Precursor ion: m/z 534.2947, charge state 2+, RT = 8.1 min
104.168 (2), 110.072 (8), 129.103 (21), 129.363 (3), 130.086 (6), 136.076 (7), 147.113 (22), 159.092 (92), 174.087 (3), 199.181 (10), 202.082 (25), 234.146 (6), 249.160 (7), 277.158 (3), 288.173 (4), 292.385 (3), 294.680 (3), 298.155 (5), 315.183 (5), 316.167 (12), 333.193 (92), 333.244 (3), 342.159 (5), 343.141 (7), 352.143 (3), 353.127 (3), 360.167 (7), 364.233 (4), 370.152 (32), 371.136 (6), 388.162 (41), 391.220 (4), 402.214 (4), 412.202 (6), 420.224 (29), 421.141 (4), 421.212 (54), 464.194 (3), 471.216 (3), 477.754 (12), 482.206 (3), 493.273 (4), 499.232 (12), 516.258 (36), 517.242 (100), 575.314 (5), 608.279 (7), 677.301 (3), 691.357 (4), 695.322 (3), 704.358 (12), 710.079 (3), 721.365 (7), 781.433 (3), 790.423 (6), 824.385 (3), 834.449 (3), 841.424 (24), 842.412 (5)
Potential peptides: {"IIHENNISK": 0.90}
Mods: none; Calculated mass: 1066.5771 Da; Precursor mass error: -2.1 ppm; Intensity explained: 26%; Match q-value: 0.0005; From protein: Cobyric acid synthase related protein (MMP0028, Q6M189); Organism: Methanococcus maripaludis; Precursor neutral mass: 1066.575 Da; Order not shown by the fragments: none
Peak assignments:
110.072	imm(H)
129.103	y1-18
130.086	y1-17
147.113	y1
199.181	a2
234.146	y2
364.233	b3
412.202	y7-18^2+
421.212	y7^2+
477.754	y8^2+
493.273	b4
575.314	y5
704.358	y6
721.365	b6
824.385	y7-17
834.449	b7
841.424	y7

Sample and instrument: Species listed for the study: Nitratidesulfovibrio vulgaris str. Hildenborough and Methanococcus maripaludis S2. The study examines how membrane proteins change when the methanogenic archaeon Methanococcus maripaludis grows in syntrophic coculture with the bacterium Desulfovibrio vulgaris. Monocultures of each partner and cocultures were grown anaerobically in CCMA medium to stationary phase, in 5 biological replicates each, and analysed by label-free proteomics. Recorded for this sample: treatment: monoculture; material: whole cells; medium: CCMA medium, anaerobic, 37 °C; time: stationary phase. The protein sample was treated with trypsin for digestion. The instrument was Orbitrap Exploris 480, and the fragmentation method was HCD.